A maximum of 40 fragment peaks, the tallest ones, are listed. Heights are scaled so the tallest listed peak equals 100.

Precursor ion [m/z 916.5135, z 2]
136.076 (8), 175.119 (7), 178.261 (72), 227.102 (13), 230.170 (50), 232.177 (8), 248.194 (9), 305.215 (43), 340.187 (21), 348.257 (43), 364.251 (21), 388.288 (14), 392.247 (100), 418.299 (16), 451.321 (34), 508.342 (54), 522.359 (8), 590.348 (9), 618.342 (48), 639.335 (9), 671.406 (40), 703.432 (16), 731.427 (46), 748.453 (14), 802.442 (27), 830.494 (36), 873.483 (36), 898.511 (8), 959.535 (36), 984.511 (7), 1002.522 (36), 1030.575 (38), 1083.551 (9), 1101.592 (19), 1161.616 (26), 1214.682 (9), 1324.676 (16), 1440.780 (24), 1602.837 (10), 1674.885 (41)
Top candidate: (tmtpro)-SPELVEAMYGK(tmtpro)
Confidence in the match: 99%
Mods: a TMTpro tag on the N-terminus and a TMTpro tag on K11
Elemental formula: C70[13C]14H136N14[15N]4O24S
Monoisotopic mass: 1831.0047 Da
Mass error: +4.2 ppm
Cleavages seen: 9 of 10
Protein match: Ataxin-10 (Atxn10, P28658)
Protein positions: 227-237
Neutral mass: 1831.012 Da
Annotation: 451.321 is y1, 508.342 is y2, 671.406 is y3, 802.442 is y4, 873.483 is y5, 1002.522 is y6, 1101.592 is y7, 1214.682 is y8, 1440.780 is y10, 392.247 is b1, 618.342 is b3, 731.427 is b4, 830.494 is b5, 959.535 is b6, 1030.575 is b7, 1161.616 is b8, 1324.676 is b9, 984.511 is y6-H2O, 364.251 is a1, 590.348 is a3, 703.432 is a4, 227.102 is int. PE, 340.187 is int. PEL, 639.335 is int. PELVEA, 136.076 is Y immonium, 305.215 is intact tag

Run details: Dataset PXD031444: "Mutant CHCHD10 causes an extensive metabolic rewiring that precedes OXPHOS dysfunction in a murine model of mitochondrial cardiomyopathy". The sample under study is from Mus musculus. The sample: material: heart. Enzyme: trypsin. Instrument: Orbitrap Fusion Lumos; fragmentation: HCD.